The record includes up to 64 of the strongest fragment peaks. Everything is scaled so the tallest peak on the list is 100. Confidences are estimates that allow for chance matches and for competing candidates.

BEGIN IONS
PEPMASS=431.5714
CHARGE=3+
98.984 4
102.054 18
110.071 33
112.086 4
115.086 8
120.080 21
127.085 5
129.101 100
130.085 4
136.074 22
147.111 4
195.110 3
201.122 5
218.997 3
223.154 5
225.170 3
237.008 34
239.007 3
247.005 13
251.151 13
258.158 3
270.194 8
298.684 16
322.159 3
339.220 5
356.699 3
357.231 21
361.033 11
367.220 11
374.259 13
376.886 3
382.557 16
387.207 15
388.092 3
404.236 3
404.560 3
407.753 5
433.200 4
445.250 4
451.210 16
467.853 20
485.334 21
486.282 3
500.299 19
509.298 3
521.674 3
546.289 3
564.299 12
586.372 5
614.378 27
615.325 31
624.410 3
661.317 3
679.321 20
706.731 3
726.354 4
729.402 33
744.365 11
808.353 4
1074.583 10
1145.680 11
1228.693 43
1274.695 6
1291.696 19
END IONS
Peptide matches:
  RLSKEDIERM(ox) (very high, 99%)
Theoretical neutral mass: 1291.6554 Da; Error: +28.5 ppm; Explained intensity: 40%; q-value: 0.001; Source protein: Heat shock cognate 71 kDa protein (HSPA8, P11142); Location: 509-518; Taxon: Homo sapiens; Precursor neutral mass: 1291.692 Da; Residues whose order the peaks leave open: R1-L2, R9-M10
Ion assignments:
102.054,immonium E
112.086,immonium R-NH3
127.085,b2-NH3 2+
258.158,y2-CH4SO
270.194,b2
298.684,b5-H2O 2+
322.159,y2
339.220,b3-H2O
356.699,b6-NH3 2+
357.231,b3
387.207,y3-CH4SO
433.200,y3-H2O
451.210,y3
485.334,b4
486.282,b8 2+
500.299,y4-CH4SO
546.289,y4-H2O
564.299,y4
586.372,a5
614.378,b5
615.325,y5-CH4SO
661.317,y5-H2O
679.321,y5
729.402,b6
744.365,y6-CH4SO
808.353,y6

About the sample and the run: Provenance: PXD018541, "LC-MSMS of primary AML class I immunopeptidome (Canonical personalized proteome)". Sample origin: Homo sapiens. Conditions of this sample: material: leukemic blasts; clinical group: acute myeloid leukemia; extract: MHC class I peptides. Note that the peptides were measured with no protease digestion. The data come from Q Exactive HF.